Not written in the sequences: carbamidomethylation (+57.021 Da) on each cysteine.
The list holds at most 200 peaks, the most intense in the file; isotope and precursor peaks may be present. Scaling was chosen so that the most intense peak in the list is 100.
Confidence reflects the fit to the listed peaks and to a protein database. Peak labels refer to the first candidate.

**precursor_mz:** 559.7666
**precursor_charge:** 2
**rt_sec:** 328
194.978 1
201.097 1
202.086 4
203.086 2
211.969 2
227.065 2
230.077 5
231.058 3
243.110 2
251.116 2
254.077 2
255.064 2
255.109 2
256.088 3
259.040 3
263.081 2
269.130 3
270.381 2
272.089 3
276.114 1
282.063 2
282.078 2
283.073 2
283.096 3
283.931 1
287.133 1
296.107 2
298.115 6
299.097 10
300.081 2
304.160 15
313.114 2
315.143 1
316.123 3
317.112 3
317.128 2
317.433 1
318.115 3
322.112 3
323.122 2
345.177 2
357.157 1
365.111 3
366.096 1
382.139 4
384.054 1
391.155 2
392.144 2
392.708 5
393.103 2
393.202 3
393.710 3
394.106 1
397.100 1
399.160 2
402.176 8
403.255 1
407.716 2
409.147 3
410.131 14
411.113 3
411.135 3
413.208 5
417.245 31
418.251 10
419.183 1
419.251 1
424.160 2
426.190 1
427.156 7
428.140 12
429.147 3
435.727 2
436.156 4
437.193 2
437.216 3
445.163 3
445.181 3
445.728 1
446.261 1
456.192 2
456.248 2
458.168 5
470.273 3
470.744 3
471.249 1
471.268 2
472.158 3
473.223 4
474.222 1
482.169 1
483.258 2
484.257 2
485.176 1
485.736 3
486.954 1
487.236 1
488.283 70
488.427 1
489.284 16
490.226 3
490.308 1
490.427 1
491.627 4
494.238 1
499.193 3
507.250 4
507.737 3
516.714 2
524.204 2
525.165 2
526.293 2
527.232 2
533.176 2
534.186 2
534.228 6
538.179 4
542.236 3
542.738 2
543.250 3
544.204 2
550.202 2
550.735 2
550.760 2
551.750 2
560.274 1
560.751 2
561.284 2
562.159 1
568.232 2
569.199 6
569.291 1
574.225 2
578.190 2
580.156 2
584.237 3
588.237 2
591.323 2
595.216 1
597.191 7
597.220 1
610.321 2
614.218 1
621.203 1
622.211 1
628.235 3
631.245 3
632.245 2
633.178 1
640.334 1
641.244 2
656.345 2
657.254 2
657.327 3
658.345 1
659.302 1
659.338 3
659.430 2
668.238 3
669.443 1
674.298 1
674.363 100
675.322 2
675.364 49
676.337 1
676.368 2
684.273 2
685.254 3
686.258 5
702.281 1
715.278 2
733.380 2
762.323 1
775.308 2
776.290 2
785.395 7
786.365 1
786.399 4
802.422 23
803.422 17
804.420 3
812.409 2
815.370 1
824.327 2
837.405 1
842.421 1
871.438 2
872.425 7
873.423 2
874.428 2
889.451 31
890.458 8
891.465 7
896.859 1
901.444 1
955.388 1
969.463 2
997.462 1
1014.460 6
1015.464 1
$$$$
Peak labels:
304.160  y2 +ER
417.245  y3 +L
488.283  y4 +A
674.363  y5 +W
802.422  y6 +Q
889.451  y7 +S
230.077  b2 +DN
317.112  b3 +S
445.163  b4 +Q
631.245  b5 +W
702.281  b6 +A
815.370  b7 +L
287.133  y2-NH3
470.273  y4-H2O
656.345  y5-H2O
657.327  y5-NH3
785.395  y6-NH3
392.708  y6-H2O++
393.202  y6-NH3++
871.438  y7-H2O
872.425  y7-NH3
299.097  b3-H2O
300.081  b3-NH3
427.156  b4-H2O
428.140  b4-NH3
614.218  b5-NH3
684.273  b6-H2O
685.254  b6-NH3
202.086  a2
550.760  p-H2O++
315.143  QW internal
402.176  SQW internal
418.251  y3 M+1
419.251  y3 M+2
429.147  b4-NH3 M+1
489.284  y4 M+1
632.245  b5 M+1
675.364  y5 M+1
676.368  y5 M+2
786.399  y6-NH3 M+1
803.422  y6 M+1
804.420  y6 M+2
873.423  y7-NH3 M+1
890.458  y7 M+1
891.465  y7 M+2
Proposed peptides:
1) DNSQWALER | 0.99
Chemical formula: C47H71N15O17 | Precursor mass error: +3.0 ppm | Share of listed intensity explained: 59% | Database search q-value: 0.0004 | From protein: Beta-xylanase (Cthe_1838, A3DGI0) | Protein positions: 476-484 | Neutral mass: 1117.519 Da | Specificity: one end was not made by the enzyme

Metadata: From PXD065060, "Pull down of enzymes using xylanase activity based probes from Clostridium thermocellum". Material from Acetivibrio thermocellus DSM 2360 was analysed. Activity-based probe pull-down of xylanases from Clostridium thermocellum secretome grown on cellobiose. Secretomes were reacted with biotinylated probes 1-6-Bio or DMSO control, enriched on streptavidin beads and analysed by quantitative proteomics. The sample: strain: DSM 2360; material: secretome; medium: MTC medium with cellobiose. Protease for the digest: trypsin. Instrument | timsTOF HT.